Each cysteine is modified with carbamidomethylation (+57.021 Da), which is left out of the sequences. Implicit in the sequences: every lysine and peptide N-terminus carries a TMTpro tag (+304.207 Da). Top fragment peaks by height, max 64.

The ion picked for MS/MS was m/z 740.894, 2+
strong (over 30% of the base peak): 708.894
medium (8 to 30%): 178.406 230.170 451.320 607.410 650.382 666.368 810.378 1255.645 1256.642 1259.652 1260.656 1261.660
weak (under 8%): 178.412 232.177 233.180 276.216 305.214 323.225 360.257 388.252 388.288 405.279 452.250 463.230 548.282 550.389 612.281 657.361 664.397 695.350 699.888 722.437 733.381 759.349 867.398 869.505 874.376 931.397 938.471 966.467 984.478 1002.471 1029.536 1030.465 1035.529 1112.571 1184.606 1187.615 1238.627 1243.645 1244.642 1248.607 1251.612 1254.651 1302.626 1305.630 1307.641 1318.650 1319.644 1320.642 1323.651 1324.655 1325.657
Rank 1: M[+15.9949]CFDGVK
Est. probability: 99%
Modifications: oxidation on M1
Theoretical neutral mass: 1479.7711 Da
Bond coverage: 6 of 6
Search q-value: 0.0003
From protein: Eukaryotic translation initiation factor 1A, X-chromosomal (EIF1AX, P47813)
Position in protein: 50-56
Organism: Homo sapiens
Measured neutral mass: 1479.773 Da
Peptide ends: one end was not made by the enzyme
Order not fixed by the main ion series: none
Marked peaks:
mz,ion
305.214,tag ion
451.320,y1+
452.250,b1+
548.282,b2-CH4SO+
550.389,y2+
607.410,y3+
612.281,b2+
695.350,b3-CH4SO+
708.894,precursor-CH4SO++
722.437,y4+
759.349,b3+
810.378,b4-CH4SO+
867.398,b5-CH4SO+
869.505,y5+
874.376,b4+
931.397,b5+
966.467,b6-CH4SO+
1002.471,a6+
1029.536,y6+
1030.465,b6+

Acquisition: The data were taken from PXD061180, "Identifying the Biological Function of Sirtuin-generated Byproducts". Organism(s): Homo sapiens. Conditions of this sample: strain: HCT116; material: cell lysate; extract: soluble fraction after 48-58 °C heat gradient; multiplexed treatments: water control, O-acetyl-ADP-ribose, ADP-ribose, nicotinamide, NAD, AMP (1 mM each). The protease here was trypsin. Precursors were fragmented using HCD; instrument: Orbitrap Fusion Lumos.